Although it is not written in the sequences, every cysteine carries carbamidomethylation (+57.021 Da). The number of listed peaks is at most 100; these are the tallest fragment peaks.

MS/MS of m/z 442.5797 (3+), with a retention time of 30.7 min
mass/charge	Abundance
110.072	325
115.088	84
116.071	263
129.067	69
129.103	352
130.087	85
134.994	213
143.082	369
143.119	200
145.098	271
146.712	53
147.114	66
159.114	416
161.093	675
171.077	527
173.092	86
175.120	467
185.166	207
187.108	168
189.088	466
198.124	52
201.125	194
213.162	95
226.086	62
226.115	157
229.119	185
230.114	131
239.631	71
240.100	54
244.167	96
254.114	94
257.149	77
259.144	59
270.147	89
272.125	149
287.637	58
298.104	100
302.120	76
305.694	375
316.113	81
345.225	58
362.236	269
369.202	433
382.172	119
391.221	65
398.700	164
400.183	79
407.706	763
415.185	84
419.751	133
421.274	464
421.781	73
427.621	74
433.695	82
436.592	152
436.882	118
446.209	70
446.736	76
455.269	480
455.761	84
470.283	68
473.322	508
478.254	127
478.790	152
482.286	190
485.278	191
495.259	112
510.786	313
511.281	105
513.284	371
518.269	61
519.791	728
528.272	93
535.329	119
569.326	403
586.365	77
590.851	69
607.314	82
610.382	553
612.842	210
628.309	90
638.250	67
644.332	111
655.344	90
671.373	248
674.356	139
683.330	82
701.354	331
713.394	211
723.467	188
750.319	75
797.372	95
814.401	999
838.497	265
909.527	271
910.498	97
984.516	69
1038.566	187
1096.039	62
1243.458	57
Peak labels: y1 +K at 147.114; y4 +GLR at 473.322; y5 +H at 610.382; y5++ at 305.694; y6 +I at 723.467; y6++ at 362.236; y7 +D at 838.497; y7++ at 419.751; y8 +A at 909.527; y8++ at 455.269; y9 +E at 1038.566; y9++ at 519.791; y10++ +V at 569.326; y11++ +S at 612.842; b2 +TS at 189.088; y1-H2O at 129.103; y1-NH3 at 130.087; y9-H2O++ at 510.786; y9-NH3++ at 511.281; b2-H2O at 171.077; b3-H2O at 270.147; a2 at 161.093; internal EAD-H2O at 298.104; internal EAD at 316.113; internal VEAD at 415.185; immonium H at 110.072
Top candidate: TSVEADIHGLRK, 99%
PTMs: none
Calculated monoisotopic mass: 1324.7099 Da
Bond coverage: 9 of 11
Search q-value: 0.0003
Precursor neutral mass: 1324.717 Da

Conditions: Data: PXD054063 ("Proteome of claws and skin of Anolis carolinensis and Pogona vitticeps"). Species in the dataset: Anolis carolinensis and Pogona vitticeps. Sample conditions: material: back skin. Digestion enzyme: trypsin. Spectra were acquired by HCD fragmentation; the instrument was Orbitrap Exploris 480.